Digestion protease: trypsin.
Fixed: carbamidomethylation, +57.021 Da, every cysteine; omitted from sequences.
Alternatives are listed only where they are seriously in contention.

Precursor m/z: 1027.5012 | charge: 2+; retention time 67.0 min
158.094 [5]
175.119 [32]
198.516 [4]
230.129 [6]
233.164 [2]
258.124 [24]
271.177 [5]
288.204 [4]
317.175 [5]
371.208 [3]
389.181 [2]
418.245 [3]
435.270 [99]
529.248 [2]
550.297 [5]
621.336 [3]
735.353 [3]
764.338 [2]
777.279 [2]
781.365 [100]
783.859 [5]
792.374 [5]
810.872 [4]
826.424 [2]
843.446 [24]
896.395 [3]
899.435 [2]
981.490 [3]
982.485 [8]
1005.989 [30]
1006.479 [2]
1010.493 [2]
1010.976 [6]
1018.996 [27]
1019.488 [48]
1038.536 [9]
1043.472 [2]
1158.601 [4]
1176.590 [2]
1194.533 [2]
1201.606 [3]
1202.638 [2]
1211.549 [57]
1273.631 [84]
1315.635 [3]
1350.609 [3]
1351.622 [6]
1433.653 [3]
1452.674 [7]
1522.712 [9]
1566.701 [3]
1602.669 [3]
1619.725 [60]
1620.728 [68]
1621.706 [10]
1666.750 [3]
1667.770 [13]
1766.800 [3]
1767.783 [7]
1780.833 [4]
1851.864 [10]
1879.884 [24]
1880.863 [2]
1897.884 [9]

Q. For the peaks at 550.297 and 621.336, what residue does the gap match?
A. The gap equals 71.039 and corresponds to alanine (A), which has a residue mass of 71.037.

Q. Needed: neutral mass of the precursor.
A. Neutral mass = 2 × (m/z − 1.00728) = 2052.988 Da.

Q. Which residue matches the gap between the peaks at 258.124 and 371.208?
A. Gap: 113.084 | Match: leucine or isoleucine (L/I) | Residue mass: 113.084

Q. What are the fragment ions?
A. 175.12 is y1, 288.20 is y2, 435.27 is y3, 550.30 is y4, 621.34 is y5, 781.37 is y6, 896.40 is y7, 1211.55 is y10, 258.12 is b2, 371.21 is b3, 843.45 is b7, 1158.60 is b10, 1273.63 is b11, 1433.65 is b12, 1619.73 is b14, 1766.80 is b15, 1879.88 is b16, 158.09 is y1-NH3, 271.18 is y2-NH3, 418.25 is y3-NH3, 764.34 is y6-NH3, 1194.53 is y10-NH3, 1666.75 is y14-NH3, 826.42 is b7-NH3, 230.13 is a2, 1620.73 is b14 isotope

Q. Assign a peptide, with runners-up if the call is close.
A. WAITNTRPAFDCADFLR
Reliability: very high, 99%

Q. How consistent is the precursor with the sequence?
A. Since the calculated m/z is 1027.4993, the error works out to +1.9 ppm.

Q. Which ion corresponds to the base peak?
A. It is y6 at m/z 781.365: the last 6 residues (CADFLR), charge 1+.